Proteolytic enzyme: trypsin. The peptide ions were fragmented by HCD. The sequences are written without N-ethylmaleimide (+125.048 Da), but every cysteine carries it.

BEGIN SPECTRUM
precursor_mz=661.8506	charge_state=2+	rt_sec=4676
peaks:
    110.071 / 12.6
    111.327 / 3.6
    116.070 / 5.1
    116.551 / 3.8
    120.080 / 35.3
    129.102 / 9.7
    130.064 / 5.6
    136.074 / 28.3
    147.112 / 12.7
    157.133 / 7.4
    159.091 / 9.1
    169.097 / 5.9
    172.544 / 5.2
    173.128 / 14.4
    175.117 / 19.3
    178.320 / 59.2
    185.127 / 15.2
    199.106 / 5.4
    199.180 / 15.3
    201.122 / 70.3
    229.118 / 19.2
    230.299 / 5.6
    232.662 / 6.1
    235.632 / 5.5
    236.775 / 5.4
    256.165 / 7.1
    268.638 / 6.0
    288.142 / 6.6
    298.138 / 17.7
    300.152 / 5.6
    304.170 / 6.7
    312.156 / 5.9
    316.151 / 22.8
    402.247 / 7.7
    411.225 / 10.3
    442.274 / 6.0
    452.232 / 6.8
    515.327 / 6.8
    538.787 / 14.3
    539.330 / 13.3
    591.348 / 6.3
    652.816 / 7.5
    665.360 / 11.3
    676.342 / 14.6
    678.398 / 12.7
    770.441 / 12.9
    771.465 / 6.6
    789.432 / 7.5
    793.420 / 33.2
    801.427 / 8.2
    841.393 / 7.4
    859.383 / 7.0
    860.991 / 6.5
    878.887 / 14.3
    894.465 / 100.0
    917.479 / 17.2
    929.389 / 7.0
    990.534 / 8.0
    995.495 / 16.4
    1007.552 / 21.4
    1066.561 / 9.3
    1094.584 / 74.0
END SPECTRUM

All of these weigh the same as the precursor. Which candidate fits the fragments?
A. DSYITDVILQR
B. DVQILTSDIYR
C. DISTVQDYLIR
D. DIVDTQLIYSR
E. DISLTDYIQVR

Option E.

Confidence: high, 99%
Labelled peaks:
136.074: immonium Y
175.117: y1
201.122: a2
229.118: b2
298.138: b3-H2O
316.151: b3
402.247: y3
411.225: b4-H2O
515.327: y4
538.787: y9-H2O++
678.398: y5
793.420: y6
894.465: y7
990.534: y8-NH3
1007.552: y8
1094.584: y9